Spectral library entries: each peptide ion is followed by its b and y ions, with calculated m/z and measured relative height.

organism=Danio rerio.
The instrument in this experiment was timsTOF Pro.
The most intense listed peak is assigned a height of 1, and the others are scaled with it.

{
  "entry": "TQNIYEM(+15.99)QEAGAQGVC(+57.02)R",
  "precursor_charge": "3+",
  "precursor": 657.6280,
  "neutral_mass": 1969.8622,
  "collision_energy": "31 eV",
  "moz": [230.114,310.153,335.150,344.156,374.182,409.701,434.218,457.241,474.222,491.239,538.251,619.298,620.304,676.290,690.335,747.357,749.346,757.822,818.394,896.382,947.436,1024.440,1075.495,1153.483],
  "I": [0.23,0.27,0.46,0.46,0.11,0.43,0.12,0.39,0.20,1.00,0.28,0.45,0.28,0.05,0.24,0.19,0.11,0.29,0.21,0.09,0.11,0.21,0.05,0.22],
  "annotation": ["b2","y5^2","y2","b3","y7^2","y8^2","y3","b4","y9^2","y4","y10^2","y5","b5","y12^2","y6","y7","b6","y13^2","y8","b7","y9","b8","y10","b9"]
}

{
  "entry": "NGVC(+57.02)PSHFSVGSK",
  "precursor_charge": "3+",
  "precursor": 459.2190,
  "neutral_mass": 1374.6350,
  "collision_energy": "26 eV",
  "moz": [234.145,271.140,291.166,381.201,390.235,424.717,473.243,477.267,553.258,624.335,631.303,761.394,848.426,945.479,1105.510],
  "I": [0.36,0.45,0.71,1.00,0.34,0.37,0.42,0.70,0.58,0.17,0.55,0.54,0.30,0.17,0.07],
  "annotation": ["y2","b3","y3","y7^2","y4","y8^2","y9^2","y5","y10^2","y6","y12^2","y7","y8","y9","y10"]
}

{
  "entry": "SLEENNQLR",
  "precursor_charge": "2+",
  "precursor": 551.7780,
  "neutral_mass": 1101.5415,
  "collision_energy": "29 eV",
  "moz": [288.203,330.166,416.262,459.209,530.305,573.251,644.347,687.294,773.390,902.433,1015.517],
  "I": [0.31,0.62,0.35,0.45,0.53,0.09,0.58,0.28,1.00,0.46,0.31],
  "annotation": ["y2","b3","y3","b4","y4","b5","y5","b6","y6","y7","y8"]
}

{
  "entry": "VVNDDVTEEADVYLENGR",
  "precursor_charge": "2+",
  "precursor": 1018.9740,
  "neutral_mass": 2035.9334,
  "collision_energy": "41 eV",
  "moz": [232.140,346.183,428.214,475.226,543.241,588.310,642.309,743.357,751.373,850.442,872.400,965.469,1001.442,1036.506,1395.639],
  "I": [0.19,0.29,0.35,0.36,0.25,0.41,0.35,0.31,1.00,0.27,0.17,0.08,0.21,0.59,0.13],
  "annotation": ["y2","y3","b4","y4","b5","y5","b6","b7","y6","y7","b8","y8","b9","y9","y12"]
}

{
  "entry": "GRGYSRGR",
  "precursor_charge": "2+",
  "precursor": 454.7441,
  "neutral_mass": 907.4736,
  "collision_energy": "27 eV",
  "moz": [271.151,388.242,475.274,521.247,638.337,677.348,695.358],
  "I": [0.25,0.45,0.31,0.34,0.25,0.15,1.00],
  "annotation": ["b3","y3","y4","b5","y5","b6","y6"]
}

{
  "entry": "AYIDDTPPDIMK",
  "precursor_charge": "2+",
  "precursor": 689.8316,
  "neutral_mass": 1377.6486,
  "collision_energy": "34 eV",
  "moz": [235.108,278.153,348.192,391.237,463.219,506.264,578.246,603.317,679.293,700.370,801.417,873.399,916.444,1031.471,1144.555],
  "I": [0.24,0.25,0.05,0.13,0.15,0.13,0.14,0.48,0.05,1.00,0.24,0.27,0.24,0.51,0.12],
  "annotation": ["b2","y2","b3","y3","b4","y4","b5","y5","b6","y6","y7","b8","y8","y9","y10"]
}

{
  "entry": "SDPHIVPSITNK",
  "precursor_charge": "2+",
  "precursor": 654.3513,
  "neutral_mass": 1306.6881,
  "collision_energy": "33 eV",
  "moz": [261.156,300.119,362.203,437.178,475.287,550.262,562.320,649.330,659.372,746.383,758.441,833.415,871.525,946.499,1008.584,1047.547,1105.636,1161.590],
  "I": [0.17,0.08,0.22,0.48,0.15,0.53,0.09,0.63,1.00,0.02,0.40,0.11,0.45,0.02,0.13,0.05,0.02,0.02],
  "annotation": ["y2","b3","y3","b4","y4","b5","y5","b6","y6","b7","y7","b8","y8","b9","y9","b10","y10","b11"]
}

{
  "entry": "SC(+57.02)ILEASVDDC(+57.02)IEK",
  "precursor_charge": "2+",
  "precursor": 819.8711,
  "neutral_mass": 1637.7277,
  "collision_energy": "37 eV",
  "moz": [248.070,276.155,361.154,389.239,474.238,549.270,603.281,664.297,674.318,761.350,779.324,860.418,878.392,965.424,975.445,1036.462,1090.472,1165.504,1278.588,1363.587,1391.672],
  "I": [0.61,0.50,0.97,0.31,0.62,0.41,1.00,0.25,0.40,0.23,0.65,0.07,0.26,0.54,0.17,0.69,0.07,0.56,0.42,0.19,0.10],
  "annotation": ["b2","y2","b3","y3","b4","y4","b5","y5","b6","b7","y6","b8","y7","y8","b9","y9","b10","y10","y11","b12","y12"]
}

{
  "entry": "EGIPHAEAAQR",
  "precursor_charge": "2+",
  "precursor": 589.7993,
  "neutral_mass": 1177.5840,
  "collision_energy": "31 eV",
  "moz": [300.155,374.215,445.252,534.267,574.294,645.331,734.347,782.390,879.443],
  "I": [0.41,0.31,0.90,1.00,0.16,0.43,0.17,0.47,0.40],
  "annotation": ["b3","y3","y4","b5","y5","y6","b7","y7","y8"]
}

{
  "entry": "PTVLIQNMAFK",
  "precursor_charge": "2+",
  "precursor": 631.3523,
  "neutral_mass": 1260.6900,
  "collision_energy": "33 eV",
  "moz": [199.108,294.181,298.176,365.218,411.260,496.259,524.344,610.302,738.360,766.446,851.444,897.486,964.528,968.523,1063.597,1115.592,1164.645],
  "I": [0.38,0.41,0.76,0.57,1.00,0.26,0.15,0.38,0.89,0.20,0.54,0.26,0.64,0.15,0.42,0.13,0.29],
  "annotation": ["b2","y2","b3","y3","b4","y4","b5","y5","y6","b7","y7","b8","y8","b9","y9","b10","y10"]
}

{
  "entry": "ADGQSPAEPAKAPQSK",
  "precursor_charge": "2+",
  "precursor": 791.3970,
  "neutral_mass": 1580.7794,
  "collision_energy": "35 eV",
  "moz": [362.203,372.151,459.183,459.256,530.293,556.236,627.273,658.388,756.316,826.478,853.369,955.521,1123.538,1123.611,1348.649],
  "I": [0.37,0.45,0.75,1.00,0.33,0.49,0.40,0.22,0.55,0.61,0.34,0.36,0.33,0.46,0.15],
  "annotation": ["y3","b4","b5","y4","y5","b6","b7","y6","b8","y8","b9","y9","b12","y11","b14"]
}

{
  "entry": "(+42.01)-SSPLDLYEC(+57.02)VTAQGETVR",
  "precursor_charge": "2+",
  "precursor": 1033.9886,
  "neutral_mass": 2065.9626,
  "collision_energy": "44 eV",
  "moz": [274.187,314.135,375.235,427.219,504.278,542.246,561.299,655.330,689.358,760.395,818.393,861.442,947.436,960.511,1107.466,1120.542,1206.535,1249.584,1307.582,1412.647],
  "I": [0.10,0.45,0.81,0.55,0.28,0.61,0.72,0.76,1.00,0.47,0.37,0.44,0.36,0.39,0.20,0.19,0.15,0.16,0.20,0.07],
  "annotation": ["y2","b3","y3","b4","y4","b5","y5","b6","y6","y7","b7","y8","b8","y9","b9","y10","b10","y11","b11","y12"]
}

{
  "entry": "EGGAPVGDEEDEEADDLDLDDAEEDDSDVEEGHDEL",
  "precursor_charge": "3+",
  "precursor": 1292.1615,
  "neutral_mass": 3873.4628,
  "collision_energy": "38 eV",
  "moz": [244.093,315.130,511.251,570.252,699.294,809.305,812.342,828.337,902.337,927.405,959.851,1016.393,1073.906,1129.464,1130.448,1187.962],
  "I": [1.00,0.81,0.43,0.75,0.17,0.81,0.17,0.40,0.64,0.36,0.47,0.19,0.91,0.51,0.87,0.23],
  "annotation": ["b3","b4","b6","y5","y6","y14^2","b9","y7","y16^2","y8","y17^2","y18^2","y19^2","y10","y20^2","y21^2"]
}